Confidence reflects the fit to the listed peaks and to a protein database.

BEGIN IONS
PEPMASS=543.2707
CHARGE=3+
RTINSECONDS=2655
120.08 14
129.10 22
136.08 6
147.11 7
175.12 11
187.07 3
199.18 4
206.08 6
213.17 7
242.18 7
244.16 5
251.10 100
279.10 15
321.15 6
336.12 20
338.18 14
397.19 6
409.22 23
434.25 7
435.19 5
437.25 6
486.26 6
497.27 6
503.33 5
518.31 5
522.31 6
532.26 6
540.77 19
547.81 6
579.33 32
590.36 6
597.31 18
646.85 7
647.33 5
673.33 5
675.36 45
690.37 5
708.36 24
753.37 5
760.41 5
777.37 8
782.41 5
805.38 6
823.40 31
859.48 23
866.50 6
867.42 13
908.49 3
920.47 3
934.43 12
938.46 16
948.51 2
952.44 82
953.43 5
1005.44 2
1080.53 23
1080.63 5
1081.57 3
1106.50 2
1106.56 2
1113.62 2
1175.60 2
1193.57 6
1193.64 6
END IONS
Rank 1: DYGVLKEDEGLAYR - 0.50; or DYGVLKEDEGIAYR - 0.50
Leucine and isoleucine cannot be told apart here.
Labelled peaks, assuming the first: 136.08 immonium Y | 175.12 y1 | 251.10 a2 | 279.10 b2 | 321.15 y2-NH3 | 336.12 b3 | 338.18 y2 | 409.22 y3 | 435.19 b4 | 486.26 internal LKED | 522.31 y4 | 532.26 y9-NH3^2 | 540.77 y9^2 | 579.33 y5 | 597.31 y10^2 | 646.85 y11^2 | 675.36 y12^2 | 690.37 y6-H2O | 708.36 y6 | 805.38 y7-H2O | 823.40 y7 | 934.43 y8-H2O | 952.44 y8 | 1080.53 y9 | 1106.50 b10 | 1175.60 y10-H2O

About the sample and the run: Sample species: Cyprinus carpio. Sample conditions: material: skin mucus; treatment: Ichthyophthirius multifiliis exposure by cohabitation; time: 1 day post-exposure; group: exposed 1 day. Protease used: trypsin. Source instrument: TripleTOF 5600.